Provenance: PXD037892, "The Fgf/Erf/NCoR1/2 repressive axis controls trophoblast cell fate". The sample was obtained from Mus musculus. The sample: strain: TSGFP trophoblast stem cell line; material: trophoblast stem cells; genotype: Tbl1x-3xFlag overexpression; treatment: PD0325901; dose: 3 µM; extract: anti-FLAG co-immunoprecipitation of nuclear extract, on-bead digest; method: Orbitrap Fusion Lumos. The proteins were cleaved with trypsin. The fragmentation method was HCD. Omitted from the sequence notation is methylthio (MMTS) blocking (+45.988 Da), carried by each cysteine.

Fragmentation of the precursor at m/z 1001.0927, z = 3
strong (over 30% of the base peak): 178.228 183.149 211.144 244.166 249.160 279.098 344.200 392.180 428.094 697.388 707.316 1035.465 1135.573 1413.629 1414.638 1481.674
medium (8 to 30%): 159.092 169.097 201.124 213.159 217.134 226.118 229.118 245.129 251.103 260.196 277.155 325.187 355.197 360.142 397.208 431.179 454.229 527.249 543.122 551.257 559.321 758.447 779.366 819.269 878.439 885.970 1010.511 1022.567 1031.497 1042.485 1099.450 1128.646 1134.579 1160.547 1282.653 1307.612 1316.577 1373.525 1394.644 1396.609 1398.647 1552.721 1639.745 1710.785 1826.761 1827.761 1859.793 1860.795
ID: LYDYCDIPLCASASSFECGKPQVEPK 0.99
Modifications: only the fixed ones | Molecular formula: C129H197N29O41S6 | Bonds covered: 15 of 25 | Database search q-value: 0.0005 | Protein: Plasminogen (Plg, P20918) | Location: 551-576 | Taxon: Mus musculus | Neutral mass: 3000.256 Da | Residues whose order the peaks leave open: L1-Y2, Y4-D6, P8-L9, C18-K20, P21-E24, P25-K26
Peak identities:
y2	244.166
a2	249.160
b2	277.155
internal-PQV	325.187
y3-H2O	355.197
internal-PLC	360.142
b3	392.180
internal-DYC	428.094
internal-PLCA	431.179
internal-PQVE	454.229
internal-DYCD	543.122
y6	697.388
b6	819.269
y9	1031.497
y19²⁺	1035.465
y10	1160.547
y11	1307.612
y12	1394.644
y13	1481.674
y14	1552.721
y15	1639.745
y16	1710.785
y17	1859.793
y17 13C	1860.795